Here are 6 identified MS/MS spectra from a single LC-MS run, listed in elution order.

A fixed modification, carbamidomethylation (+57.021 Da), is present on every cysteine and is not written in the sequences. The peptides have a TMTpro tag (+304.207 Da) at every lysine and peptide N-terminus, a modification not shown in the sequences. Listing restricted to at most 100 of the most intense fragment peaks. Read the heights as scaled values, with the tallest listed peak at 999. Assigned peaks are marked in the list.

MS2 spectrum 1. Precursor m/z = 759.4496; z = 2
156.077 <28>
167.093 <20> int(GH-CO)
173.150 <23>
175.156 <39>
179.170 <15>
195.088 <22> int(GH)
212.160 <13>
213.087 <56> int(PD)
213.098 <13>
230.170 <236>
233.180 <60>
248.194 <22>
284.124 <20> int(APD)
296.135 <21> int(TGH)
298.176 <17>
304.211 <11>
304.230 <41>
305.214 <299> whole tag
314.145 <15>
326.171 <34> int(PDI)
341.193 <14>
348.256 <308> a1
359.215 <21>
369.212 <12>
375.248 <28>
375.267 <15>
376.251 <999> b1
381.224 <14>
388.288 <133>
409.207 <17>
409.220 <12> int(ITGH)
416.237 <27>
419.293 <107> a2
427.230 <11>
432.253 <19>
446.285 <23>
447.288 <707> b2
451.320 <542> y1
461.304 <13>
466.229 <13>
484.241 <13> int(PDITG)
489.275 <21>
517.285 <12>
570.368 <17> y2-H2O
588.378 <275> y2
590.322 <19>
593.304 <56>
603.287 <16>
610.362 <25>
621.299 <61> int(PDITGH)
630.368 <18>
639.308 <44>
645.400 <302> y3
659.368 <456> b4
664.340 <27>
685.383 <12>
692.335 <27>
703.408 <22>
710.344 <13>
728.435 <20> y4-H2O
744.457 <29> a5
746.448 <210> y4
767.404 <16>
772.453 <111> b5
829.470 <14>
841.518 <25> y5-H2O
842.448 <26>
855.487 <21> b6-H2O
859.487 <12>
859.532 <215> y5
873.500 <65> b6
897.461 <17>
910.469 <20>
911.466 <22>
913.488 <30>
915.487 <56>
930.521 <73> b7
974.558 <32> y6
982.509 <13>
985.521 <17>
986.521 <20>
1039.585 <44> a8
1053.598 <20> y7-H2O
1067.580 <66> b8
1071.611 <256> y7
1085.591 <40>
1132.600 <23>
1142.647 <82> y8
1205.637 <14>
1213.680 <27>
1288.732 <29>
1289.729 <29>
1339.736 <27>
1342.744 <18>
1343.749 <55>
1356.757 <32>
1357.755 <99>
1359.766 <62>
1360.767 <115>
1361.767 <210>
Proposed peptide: AAPDITGHK (99%)
Protein: Neuroplastin (Nptn, P97546)
Protein's organism: Rattus norvegicus
Stretches of unproven order: none

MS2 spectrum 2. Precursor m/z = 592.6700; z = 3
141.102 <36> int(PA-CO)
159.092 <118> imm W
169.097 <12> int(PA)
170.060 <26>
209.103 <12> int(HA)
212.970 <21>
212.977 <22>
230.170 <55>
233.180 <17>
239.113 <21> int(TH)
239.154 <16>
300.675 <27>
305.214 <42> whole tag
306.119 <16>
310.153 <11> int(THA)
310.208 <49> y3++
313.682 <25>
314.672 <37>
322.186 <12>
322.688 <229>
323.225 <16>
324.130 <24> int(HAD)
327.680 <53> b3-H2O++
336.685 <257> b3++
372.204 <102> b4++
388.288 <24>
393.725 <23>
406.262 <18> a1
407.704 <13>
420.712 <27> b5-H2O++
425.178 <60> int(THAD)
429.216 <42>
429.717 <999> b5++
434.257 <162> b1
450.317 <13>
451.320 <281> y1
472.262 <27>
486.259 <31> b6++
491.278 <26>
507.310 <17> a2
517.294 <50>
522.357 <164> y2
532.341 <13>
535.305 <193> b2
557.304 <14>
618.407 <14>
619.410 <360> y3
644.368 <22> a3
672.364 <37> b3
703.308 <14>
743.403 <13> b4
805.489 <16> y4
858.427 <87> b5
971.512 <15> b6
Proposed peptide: ETHADLWPAK (99%)
Protein: Coatomer subunit beta' (Copb2, O35142)
Protein's organism: Rattus norvegicus
Stretches of unproven order: none

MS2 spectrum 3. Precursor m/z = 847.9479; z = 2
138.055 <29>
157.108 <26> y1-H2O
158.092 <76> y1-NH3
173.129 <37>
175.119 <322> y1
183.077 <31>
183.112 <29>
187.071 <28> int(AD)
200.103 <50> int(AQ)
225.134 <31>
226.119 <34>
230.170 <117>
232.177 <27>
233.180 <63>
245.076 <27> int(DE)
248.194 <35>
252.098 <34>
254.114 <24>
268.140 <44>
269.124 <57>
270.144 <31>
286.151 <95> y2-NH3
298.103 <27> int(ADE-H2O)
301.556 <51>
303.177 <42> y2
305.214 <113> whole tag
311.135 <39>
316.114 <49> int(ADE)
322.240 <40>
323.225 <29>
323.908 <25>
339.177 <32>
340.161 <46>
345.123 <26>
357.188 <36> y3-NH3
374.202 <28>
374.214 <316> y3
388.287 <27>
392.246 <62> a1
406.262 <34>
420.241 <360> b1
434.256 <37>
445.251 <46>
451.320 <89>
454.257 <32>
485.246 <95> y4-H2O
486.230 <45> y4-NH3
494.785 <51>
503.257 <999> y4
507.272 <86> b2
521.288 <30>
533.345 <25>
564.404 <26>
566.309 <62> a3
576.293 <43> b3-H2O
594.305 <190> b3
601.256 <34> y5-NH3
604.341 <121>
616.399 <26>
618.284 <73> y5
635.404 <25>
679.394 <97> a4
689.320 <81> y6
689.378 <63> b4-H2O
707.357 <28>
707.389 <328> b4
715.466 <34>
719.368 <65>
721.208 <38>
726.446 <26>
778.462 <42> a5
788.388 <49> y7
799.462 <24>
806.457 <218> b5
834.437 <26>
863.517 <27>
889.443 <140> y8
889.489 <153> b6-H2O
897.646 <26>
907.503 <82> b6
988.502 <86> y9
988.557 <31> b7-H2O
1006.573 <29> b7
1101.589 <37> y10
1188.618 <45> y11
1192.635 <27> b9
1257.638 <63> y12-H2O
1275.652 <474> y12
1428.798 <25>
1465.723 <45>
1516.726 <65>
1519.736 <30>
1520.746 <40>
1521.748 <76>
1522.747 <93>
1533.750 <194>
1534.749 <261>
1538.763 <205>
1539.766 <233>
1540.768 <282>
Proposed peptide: DSSLVTVADEAQR (99%)
Protein: Zinc finger, DBF-type containing 2 (Zdbf2, D4A582)
Protein's organism: Rattus norvegicus
Stretches of unproven order: none

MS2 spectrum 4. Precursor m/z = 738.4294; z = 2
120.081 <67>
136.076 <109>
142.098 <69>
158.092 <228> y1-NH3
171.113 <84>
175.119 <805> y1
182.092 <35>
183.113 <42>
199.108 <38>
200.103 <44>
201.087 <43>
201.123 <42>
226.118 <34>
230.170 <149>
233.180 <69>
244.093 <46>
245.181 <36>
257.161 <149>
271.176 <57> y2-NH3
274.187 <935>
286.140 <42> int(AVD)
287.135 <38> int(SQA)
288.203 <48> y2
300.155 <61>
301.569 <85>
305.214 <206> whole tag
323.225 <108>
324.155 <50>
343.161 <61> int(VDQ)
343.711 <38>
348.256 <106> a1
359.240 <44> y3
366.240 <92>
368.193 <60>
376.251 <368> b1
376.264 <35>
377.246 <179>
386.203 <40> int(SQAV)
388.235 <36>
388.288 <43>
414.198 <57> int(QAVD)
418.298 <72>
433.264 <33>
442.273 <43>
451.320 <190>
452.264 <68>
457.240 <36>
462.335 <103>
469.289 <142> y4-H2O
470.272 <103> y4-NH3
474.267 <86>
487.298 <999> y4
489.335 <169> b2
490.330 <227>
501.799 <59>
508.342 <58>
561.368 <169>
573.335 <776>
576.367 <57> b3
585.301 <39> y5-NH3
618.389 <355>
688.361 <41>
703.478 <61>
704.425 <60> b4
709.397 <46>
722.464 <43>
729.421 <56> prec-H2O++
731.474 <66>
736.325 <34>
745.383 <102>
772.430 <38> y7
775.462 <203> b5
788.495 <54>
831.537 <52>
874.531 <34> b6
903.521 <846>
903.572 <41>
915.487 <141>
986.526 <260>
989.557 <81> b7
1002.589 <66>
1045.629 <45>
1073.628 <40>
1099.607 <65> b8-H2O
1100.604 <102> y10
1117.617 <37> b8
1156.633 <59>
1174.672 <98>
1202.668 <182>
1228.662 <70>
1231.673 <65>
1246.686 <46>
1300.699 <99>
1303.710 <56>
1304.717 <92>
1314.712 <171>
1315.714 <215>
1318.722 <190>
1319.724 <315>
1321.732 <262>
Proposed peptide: AISQAVDQALR (99%)
Protein: Alsin (Als2, P0C5Y8)
Protein's organism: Rattus norvegicus
Stretches of unproven order: none

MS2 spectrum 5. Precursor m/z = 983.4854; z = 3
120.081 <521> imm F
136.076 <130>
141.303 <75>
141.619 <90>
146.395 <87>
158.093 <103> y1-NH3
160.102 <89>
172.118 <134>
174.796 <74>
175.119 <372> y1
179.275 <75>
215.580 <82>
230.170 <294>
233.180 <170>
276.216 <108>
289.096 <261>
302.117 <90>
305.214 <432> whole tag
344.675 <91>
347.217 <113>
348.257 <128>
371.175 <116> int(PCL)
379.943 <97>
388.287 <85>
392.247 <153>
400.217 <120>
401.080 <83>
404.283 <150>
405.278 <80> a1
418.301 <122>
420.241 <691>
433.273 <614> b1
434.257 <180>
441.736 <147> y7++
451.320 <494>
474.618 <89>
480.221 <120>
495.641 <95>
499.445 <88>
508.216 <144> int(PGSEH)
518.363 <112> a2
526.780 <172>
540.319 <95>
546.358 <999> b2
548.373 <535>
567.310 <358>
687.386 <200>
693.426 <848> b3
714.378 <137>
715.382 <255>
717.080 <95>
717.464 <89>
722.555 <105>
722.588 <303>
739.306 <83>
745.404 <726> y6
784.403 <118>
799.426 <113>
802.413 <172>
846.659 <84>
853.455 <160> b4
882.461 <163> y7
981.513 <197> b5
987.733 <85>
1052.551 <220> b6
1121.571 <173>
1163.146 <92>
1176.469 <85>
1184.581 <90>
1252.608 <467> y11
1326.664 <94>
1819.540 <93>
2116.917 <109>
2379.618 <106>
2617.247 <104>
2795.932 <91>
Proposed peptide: QIFCQACLIEEPGSEHPCLISR (90%)
Stretches of unproven order: C7-E11, P12-E15, P17-S21

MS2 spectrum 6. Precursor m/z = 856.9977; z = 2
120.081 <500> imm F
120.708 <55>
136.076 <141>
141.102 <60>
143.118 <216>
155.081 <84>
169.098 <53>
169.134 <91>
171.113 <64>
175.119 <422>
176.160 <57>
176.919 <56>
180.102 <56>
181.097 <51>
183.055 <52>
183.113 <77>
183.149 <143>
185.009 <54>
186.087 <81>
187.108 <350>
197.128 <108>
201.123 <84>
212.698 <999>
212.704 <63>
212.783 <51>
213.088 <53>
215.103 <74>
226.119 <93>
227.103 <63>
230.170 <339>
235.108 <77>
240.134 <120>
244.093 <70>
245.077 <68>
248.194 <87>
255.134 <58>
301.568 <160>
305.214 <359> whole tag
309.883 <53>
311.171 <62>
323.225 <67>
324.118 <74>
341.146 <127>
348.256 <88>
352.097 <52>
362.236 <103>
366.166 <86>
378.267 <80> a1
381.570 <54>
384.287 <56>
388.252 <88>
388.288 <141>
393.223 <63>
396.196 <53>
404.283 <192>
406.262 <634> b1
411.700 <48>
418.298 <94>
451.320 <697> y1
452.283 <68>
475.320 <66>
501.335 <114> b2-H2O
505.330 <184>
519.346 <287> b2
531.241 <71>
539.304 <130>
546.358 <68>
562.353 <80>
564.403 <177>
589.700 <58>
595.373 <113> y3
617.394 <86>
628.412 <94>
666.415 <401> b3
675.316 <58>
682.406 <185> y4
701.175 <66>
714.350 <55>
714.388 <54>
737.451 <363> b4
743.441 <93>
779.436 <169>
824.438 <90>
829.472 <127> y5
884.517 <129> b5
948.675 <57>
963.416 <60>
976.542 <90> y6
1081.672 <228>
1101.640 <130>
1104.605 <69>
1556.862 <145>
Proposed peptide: TIFAFFSGSK (99%)
Stretches of unproven order: G8-S9

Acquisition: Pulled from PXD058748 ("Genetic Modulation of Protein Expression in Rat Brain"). Sample origin: Rattus norvegicus. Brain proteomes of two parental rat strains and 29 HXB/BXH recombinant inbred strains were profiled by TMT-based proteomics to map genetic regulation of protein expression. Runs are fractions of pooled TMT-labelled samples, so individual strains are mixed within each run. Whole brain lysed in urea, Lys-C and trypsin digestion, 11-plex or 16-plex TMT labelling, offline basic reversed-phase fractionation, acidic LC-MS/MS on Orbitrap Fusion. Experimental condition: material: whole brain. Protease for the digest: trypsin. Which instrument and fragmentation? Orbitrap Fusion and HCD.